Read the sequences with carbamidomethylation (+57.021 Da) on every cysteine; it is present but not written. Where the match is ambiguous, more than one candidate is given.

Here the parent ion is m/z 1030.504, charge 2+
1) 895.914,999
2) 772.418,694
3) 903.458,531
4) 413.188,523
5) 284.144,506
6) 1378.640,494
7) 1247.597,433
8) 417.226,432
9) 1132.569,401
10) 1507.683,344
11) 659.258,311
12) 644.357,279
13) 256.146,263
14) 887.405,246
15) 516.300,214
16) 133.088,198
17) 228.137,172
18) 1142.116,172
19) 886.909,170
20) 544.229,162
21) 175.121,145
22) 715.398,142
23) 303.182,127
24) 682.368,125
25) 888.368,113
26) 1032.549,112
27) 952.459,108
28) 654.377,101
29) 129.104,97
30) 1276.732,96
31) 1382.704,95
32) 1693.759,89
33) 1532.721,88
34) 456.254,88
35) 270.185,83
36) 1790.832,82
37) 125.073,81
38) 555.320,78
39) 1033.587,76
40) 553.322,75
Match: VGLPWEMDTQMGAQVNQR 99%
Modifications: none; Chemical formula: C87H138N26O28S2; Calculated mass: 2058.9615 Da; Intensity explained: 86%; Taxon: Brochothrix thermosphacta; Residues whose order the peaks leave open: V1-G2, T9-Q10
Labelled peaks: 175.121 (y1), 303.182 (y2), 417.226 (y3), 516.300 (y4), 644.357 (y5), 715.398 (y6), 772.418 (y7), 903.458 (y8), 1132.569 (y10), 1247.597 (y11), 1378.640 (y12), 1507.683 (y13), 1693.759 (y14), 1790.832 (y15), 895.914 (y15 2+), 952.459 (y16 2+), 270.185 (b3), 553.322 (b5), 682.368 (b6), 886.909 (y15-H2O 2+), 887.405 (y15-NH3 2+), 129.104 (a2), 228.137 (int QV), 256.146 (int PW-CO), 284.144 (int PW), 413.188 (int PWE), 544.229 (int PWEM), 659.258 (int PWEMD)

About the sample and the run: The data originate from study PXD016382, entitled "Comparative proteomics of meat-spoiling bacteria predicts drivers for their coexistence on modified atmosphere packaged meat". Sample conditions: material: bacterial cells; medium: meat simulation medium; time: exponential growth phase. Digest: trypsin. Note that the data were acquired on Q Exactive HF-X with HCD fragmentation.